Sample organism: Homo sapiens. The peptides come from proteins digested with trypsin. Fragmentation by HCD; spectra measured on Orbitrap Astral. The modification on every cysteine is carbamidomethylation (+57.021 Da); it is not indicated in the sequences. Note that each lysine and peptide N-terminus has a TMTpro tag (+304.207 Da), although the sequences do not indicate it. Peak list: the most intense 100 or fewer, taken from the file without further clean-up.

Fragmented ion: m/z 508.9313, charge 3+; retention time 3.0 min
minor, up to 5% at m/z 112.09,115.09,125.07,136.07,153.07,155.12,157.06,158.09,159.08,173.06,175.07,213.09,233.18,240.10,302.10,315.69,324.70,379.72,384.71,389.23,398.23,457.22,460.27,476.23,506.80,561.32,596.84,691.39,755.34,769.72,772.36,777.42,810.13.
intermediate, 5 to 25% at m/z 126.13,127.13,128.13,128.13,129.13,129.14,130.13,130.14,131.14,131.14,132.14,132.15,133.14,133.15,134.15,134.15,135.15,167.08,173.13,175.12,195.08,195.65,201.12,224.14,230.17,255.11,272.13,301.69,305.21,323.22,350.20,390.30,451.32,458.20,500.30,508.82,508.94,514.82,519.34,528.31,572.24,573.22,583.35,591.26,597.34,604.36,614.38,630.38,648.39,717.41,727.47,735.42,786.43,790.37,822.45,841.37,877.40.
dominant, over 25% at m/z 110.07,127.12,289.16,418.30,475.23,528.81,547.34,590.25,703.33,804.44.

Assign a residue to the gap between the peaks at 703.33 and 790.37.
The residue mass of serine (S) is 87.03, which matches the gap of 87.04.

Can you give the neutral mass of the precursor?
It is 1523.772 Da, since (m/z − 1.00728) × 3 gives that value.

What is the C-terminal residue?
That is arginine (R).

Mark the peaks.
Imm-R-17 = 112.09; reporter = 126.13; reporter = 127.12; reporter = 127.13; reporter = 128.13; reporter = 128.13; reporter = 129.13; reporter = 129.14; reporter = 130.13; reporter = 130.14; reporter = 131.14; reporter = 131.14; reporter = 132.14; reporter = 132.15; reporter = 133.14; reporter = 133.15; reporter = 134.15; reporter = 134.15; reporter = 135.15; int SS-18 = 157.06; y_1-17 = 158.09; int DG = 173.06; int SL-28 = 173.13; int SS = 175.07; y_1 = 175.12; int SL = 201.12; y_2-17 = 272.13; y_2 = 289.16; int DGE = 302.10; tag ion = 305.21; a_1 = 390.30; b_1 = 418.30; y_4-18 = 457.22; y_4-17 = 458.20; y_4 = 475.23; y_4 iso1 = 476.23; a_2 = 519.34; b_2 = 547.34; y_5-18 = 572.24; y_5-17 = 573.22; y_5 = 590.25; y_5 iso1 = 591.26; b_3-18 = 630.38; b_3 = 648.39; y_6 = 703.33; b_4-18 = 717.41; b_4 = 735.42; y_7-18 = 772.36; y_7 = 790.37; b_5-18 = 804.44; b_5 = 822.45; y_8 = 877.40

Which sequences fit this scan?
IETSSLDGENR (99%)

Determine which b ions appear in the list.
b1, b2, b3, b4 and b5.

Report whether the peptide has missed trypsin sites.
The peptide contains none.